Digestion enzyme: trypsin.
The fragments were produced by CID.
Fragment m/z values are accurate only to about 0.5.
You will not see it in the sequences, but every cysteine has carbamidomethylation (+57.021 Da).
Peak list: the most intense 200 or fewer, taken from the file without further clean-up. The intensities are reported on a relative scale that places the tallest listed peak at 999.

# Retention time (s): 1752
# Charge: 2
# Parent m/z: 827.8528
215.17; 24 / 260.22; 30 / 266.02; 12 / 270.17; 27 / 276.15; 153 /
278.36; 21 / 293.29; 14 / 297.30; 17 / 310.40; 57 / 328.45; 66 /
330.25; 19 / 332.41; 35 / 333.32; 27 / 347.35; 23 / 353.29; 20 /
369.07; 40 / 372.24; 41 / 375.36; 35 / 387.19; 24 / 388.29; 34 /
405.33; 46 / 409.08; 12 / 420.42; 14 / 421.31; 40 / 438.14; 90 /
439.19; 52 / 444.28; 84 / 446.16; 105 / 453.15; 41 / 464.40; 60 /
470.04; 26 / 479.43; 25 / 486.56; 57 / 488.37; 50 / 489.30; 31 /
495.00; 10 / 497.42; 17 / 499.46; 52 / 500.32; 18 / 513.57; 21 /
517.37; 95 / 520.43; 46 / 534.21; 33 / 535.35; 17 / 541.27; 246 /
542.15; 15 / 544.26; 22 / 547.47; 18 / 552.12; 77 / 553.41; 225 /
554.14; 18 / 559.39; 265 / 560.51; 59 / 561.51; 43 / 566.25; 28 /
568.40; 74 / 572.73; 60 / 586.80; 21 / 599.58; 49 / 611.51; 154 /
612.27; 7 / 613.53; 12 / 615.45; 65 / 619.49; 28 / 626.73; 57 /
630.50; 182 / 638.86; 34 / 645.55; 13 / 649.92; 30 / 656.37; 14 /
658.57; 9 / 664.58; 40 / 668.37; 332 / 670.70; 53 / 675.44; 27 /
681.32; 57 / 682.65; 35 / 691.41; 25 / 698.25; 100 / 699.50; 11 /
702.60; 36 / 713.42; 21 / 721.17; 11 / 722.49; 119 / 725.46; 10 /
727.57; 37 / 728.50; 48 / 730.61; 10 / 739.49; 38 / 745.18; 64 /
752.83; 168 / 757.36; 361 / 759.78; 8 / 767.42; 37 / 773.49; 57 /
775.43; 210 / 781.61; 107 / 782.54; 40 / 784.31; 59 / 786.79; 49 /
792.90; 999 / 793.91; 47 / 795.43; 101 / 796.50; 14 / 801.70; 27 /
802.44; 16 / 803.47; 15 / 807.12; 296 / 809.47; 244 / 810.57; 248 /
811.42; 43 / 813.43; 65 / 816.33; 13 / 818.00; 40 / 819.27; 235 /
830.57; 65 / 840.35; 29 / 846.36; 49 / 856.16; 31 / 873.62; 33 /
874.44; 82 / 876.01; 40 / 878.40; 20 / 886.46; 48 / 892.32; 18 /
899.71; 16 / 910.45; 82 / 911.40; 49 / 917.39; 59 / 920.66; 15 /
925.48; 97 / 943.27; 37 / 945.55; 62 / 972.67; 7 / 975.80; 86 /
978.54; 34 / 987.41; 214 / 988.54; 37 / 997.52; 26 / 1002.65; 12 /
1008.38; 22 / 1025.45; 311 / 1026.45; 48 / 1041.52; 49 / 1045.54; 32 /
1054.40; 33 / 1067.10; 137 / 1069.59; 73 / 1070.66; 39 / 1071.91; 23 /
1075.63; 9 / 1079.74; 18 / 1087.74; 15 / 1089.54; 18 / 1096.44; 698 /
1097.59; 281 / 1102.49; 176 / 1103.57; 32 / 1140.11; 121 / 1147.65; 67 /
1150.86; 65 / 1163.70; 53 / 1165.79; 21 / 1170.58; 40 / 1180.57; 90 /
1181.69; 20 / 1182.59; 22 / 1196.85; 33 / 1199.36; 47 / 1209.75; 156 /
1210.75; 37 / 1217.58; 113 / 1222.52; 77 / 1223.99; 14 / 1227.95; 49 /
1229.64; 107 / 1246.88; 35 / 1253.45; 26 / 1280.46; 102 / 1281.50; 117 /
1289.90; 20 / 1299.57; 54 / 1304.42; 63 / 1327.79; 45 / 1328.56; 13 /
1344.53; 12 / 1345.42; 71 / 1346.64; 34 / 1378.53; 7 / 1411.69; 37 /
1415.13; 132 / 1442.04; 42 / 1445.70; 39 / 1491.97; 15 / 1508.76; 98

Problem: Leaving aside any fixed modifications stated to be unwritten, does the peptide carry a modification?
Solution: No, nothing to report.

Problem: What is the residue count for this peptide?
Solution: Length: 15 residues.

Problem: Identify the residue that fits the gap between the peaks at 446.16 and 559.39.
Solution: The two peaks differ by 113.23; this matches leucine or isoleucine (L/I), residue mass 113.08.

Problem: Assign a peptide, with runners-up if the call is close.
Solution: SGDDALADEIDDQYK (confidence 90%)

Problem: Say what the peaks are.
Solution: y9 = 1096.44, y5 = 668.37, y8 = 1025.45, y9 isotope = 1097.59, b6 = 559.39, b6-H2O = 541.27, p-H2O^2 = 819.27, y4 = 553.41, b10 = 987.41, y14-H2O^2 = 775.43, b7 = 630.50, b11 = 1102.49, y10 = 1209.75, b12 = 1217.58, y6 = 781.61, b5 = 446.16, y11 = 1280.46, y12^2 = 698.25, b14 = 1508.76, y3 = 438.14, b9 = 874.44, y7 = 910.45, b6 isotope = 560.51, y2 = 310.40, y7 isotope = 911.40, y8 isotope = 1026.45, y6 isotope = 782.54, y3-NH3 = 421.31, y10 isotope = 1210.75, b10 isotope = 988.54, b11 isotope = 1103.57, b3 = 260.22, b6-H2O isotope = 542.15

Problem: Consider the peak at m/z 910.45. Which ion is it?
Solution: The signal at m/z 910.45 is annotated y7: the last 7 residues (EIDDQYK), charge 1+.

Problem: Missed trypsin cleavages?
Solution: Zero.